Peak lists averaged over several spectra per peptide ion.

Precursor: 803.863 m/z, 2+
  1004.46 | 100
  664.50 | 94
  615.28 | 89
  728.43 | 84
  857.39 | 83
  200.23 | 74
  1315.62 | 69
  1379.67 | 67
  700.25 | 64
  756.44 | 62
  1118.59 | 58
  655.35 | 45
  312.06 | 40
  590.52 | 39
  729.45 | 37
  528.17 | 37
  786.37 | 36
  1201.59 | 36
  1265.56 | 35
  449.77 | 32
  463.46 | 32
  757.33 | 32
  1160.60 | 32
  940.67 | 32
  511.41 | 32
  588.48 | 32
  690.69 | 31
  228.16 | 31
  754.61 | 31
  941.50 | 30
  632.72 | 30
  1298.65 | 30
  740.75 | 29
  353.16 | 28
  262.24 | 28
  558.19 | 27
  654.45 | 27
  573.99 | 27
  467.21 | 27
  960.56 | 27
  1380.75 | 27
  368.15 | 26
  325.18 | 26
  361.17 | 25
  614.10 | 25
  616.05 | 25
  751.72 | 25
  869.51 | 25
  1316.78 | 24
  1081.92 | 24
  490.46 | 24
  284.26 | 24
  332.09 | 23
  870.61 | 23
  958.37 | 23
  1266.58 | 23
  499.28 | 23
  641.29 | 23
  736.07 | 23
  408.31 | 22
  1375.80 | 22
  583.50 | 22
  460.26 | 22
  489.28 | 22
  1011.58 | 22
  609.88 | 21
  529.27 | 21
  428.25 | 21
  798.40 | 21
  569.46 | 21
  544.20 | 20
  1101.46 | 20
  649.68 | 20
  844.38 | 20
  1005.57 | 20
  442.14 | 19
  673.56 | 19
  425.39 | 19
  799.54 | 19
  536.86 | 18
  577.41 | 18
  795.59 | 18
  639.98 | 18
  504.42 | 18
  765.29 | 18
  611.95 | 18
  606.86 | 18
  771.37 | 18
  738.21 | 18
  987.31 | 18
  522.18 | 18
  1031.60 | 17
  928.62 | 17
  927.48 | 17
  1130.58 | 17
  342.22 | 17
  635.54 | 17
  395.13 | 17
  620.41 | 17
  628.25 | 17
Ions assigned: 200.23 is a2, 228.16 is b2, 325.18 is b3-NH3, 342.22 is b3, 489.28 is b4, 522.18 is y4, 728.43 is y6, 729.45 is y6 M+1, 857.39 is y7, 1004.46 is y8, 1005.57 is y8 M+1, 1118.59 is y9, 1265.56 is y10, 1266.58 is y10 M+1, 1379.67 is y11, 1380.75 is y11 M+1
Potential peptides:
1. NLNM[Oxidation]NFEL[Label:13C(6)]SDEMK (confidence 0.99)
PTMs: oxidation on M4 and a heavy SILAC label on L8
Monoisotopic mass: 1605.7110 Da
Backbone bonds with an ion: 7 of 12
Protein match: Glutamate/aspartate import solute-binding protein (gltI, P37902)
Residues: 278-290
Order not fixed by the main ion series: N1-L2, L8-S9, D10-K13

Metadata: Taxonomy: Escherichia coli. Spectra were acquired by HCD fragmentation. Fragment masses are of low resolution, good to about 0.5 m/z.